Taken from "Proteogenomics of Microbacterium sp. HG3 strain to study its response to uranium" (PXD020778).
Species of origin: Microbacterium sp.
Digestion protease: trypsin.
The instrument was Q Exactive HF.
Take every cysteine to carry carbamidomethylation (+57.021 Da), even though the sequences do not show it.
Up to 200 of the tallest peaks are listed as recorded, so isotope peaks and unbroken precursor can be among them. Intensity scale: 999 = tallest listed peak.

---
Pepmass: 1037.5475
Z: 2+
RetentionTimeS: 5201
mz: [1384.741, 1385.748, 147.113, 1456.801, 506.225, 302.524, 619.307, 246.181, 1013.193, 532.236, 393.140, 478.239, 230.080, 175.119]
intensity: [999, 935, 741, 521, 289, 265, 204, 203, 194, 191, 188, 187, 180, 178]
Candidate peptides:
1. GGDYLLAPTHEEAFTLLVK (confidence 0.90)
PTMs: none | Molecular formula: C96H148N22O29 | Calculated monoisotopic mass: 2073.0783 Da | Error: +1.1 ppm | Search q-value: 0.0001 | Measured neutral mass: 2073.080 Da | Residues the ladder does not order: G1-D3, P8-L17
Interpreted peaks: 1384.741 (y12) | 1385.748 (y12 iso1) | 147.113 (y1) | 506.225 (b5) | 619.307 (b6) | 246.181 (y2) | 393.140 (b4) | 230.080 (b3)